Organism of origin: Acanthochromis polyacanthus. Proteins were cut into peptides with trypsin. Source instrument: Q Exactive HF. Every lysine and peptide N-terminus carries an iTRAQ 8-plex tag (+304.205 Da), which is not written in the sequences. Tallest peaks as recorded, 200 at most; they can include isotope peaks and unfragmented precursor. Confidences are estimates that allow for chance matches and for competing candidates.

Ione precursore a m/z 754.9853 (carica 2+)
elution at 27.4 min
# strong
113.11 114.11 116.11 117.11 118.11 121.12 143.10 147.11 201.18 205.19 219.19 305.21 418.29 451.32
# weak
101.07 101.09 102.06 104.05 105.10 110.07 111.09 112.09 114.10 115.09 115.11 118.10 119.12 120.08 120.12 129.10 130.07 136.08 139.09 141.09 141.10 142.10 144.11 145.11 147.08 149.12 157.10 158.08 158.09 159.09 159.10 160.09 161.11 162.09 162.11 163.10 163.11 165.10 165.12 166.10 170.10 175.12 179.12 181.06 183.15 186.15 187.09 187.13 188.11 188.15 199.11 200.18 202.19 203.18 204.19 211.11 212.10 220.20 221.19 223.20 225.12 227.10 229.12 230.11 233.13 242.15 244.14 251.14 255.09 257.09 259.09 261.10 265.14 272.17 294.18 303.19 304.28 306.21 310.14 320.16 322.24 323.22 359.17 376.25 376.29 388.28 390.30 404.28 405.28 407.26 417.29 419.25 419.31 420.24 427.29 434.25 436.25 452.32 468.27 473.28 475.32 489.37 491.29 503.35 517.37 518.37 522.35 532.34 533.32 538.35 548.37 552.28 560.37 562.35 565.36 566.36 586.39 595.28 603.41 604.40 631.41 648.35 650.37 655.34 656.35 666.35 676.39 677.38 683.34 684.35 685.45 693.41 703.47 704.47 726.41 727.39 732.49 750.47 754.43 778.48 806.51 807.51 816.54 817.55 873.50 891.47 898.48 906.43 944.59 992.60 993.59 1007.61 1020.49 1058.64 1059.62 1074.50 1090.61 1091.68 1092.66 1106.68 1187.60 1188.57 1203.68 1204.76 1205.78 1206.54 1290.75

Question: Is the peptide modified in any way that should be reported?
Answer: No.

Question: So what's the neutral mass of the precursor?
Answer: The expression (m/z − 1.00728) × 2 evaluates to 1507.956 Da.

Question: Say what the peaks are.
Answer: y1 451.32 | y2 565.36 | y3 693.41 | y4 806.51 | y6 992.60 | y7 1091.68 | b1 418.29 | b2 517.37 | b3 604.40 | b4 703.47 | b5 816.54 | b6 944.59 | b7 1058.64 | y3-NH3 676.39 | b3-H2O 586.39 | b4-H2O 685.45 | a1 390.30 | a2 489.37 | imm. Q 101.07 | whole tag 305.21 | reporter ion 113.11 | reporter ion 114.11 | reporter ion 115.11 | reporter ion 116.11 | reporter ion 117.11 | reporter ion 118.10 | reporter ion 118.11 | reporter ion 119.12 | reporter ion 120.12 | reporter ion 121.12 | whole tag isotope 306.21 | y1 isotope 452.32 | b2 isotope 518.37 | y2 isotope 566.36 | b4 isotope 704.47 | y4 isotope 807.51 | b5 isotope 817.55

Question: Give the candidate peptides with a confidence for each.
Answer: LVSVLQNK, near certain, 99%

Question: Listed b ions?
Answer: b1, b2, b3, b4, b5, b6 and b7.

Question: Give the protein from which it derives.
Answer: Alanine--tRNA ligase (AARS, A0A3Q1FTP4), residues 247 to 254.

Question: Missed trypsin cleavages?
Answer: No missed sites.